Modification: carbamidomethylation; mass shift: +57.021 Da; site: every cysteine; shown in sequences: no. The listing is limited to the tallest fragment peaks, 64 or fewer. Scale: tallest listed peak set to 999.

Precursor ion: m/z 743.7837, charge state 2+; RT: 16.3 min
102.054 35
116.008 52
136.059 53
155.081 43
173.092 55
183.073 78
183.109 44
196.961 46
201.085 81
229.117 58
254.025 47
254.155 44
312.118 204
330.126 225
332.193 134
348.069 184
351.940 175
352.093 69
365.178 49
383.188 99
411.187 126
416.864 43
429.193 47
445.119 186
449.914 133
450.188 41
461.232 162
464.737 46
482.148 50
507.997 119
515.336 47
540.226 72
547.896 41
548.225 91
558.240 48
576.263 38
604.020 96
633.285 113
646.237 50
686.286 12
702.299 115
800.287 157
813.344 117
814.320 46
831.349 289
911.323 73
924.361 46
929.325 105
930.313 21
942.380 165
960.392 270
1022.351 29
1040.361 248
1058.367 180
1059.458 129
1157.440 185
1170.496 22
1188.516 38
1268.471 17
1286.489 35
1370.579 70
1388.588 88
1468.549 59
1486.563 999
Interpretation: EAEVEES[+79.9663]GDEGQK
Confidence: very high
Alternatives: none in contention
Modifications: phosphorylation on S7 | Formula: C55H88N15O31P | Theoretical neutral mass: 1485.5508 Da | Precursor mass error: +1.4 ppm | Matched intensity: 63% | Cleavages seen: 9 of 12 | Neutral mass: 1485.553 Da | Order not shown by the fragments: E1-A2, G11-K13
Assignments: 332.19 = y3 +GQK | 461.23 = y4 +E | 576.26 = y5 +D | 633.29 = y6 +G | 800.29 = y7 +S[+79.9663] | 929.33 = y8 +E | 1058.37 = y9 +E | 1157.44 = y10 +V | 1286.49 = y11 +E | 201.09 = b2 +EA | 330.13 = b3 +E | 429.19 = b4 +V | 558.24 = b5 +E | 702.30 = y7-H3PO4 | 831.35 = y8-H3PO4 | 911.32 = y8-H2O | 960.39 = y9-H3PO4 | 1040.36 = y9-H2O | 1059.46 = y10-H3PO4 | 1188.52 = y11-H3PO4 | 1268.47 = y11-H2O | 183.07 = b2-H2O | 312.12 = b3-H2O | 411.19 = b4-H2O | 540.23 = b5-H2O | 102.05 = a1 | 173.09 = a2 | 1486.56 = p | 229.12 = EV internal

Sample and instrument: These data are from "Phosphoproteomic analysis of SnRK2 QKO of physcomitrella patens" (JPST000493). Conditions of this sample: organism: Physcomitrella patens. The peptides come from proteins digested with trypsin. Instrument | TripleTOF 5600.